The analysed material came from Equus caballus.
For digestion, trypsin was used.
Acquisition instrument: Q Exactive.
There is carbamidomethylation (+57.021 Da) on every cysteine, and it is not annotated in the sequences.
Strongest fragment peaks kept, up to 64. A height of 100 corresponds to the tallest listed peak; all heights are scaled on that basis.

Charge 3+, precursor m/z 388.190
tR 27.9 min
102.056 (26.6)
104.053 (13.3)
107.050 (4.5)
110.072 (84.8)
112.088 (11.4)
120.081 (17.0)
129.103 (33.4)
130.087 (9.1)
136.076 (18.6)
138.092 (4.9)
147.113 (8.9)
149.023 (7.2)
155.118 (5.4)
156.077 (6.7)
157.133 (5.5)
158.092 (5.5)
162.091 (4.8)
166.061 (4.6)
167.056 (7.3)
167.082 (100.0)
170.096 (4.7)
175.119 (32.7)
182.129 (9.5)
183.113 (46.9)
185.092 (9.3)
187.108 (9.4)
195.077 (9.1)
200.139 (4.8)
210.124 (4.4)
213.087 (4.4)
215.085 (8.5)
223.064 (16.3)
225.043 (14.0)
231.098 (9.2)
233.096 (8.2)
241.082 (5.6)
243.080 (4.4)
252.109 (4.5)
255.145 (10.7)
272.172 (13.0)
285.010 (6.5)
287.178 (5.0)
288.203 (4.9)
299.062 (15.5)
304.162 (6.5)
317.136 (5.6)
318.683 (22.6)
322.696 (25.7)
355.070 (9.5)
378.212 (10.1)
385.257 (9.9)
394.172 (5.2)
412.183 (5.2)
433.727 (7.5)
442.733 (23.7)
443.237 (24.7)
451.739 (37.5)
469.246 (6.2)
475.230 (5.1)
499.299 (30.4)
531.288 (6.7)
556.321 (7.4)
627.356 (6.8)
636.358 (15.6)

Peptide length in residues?
Residue count: 9.

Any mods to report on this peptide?
No.

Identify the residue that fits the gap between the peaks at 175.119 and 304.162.
Measured gap 129.043 versus residue mass 129.043: a match to glutamate (E).

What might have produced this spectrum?
EMEEALRER
Chance of being right: 0.99

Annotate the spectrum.
102.056 -> a1, 104.053 -> imm M, 112.088 -> imm R-NH3, 158.092 -> y1-NH3, 175.119 -> y1, 233.096 -> a2, 243.080 -> b2-H2O, 287.178 -> y4²⁺, 304.162 -> y2, 322.696 -> y5²⁺, 378.212 -> y6-H2O²⁺, 442.733 -> y7-H2O²⁺, 443.237 -> y3-NH3, 451.739 -> y7²⁺, 556.321 -> y4-NH3, 627.356 -> y5-NH3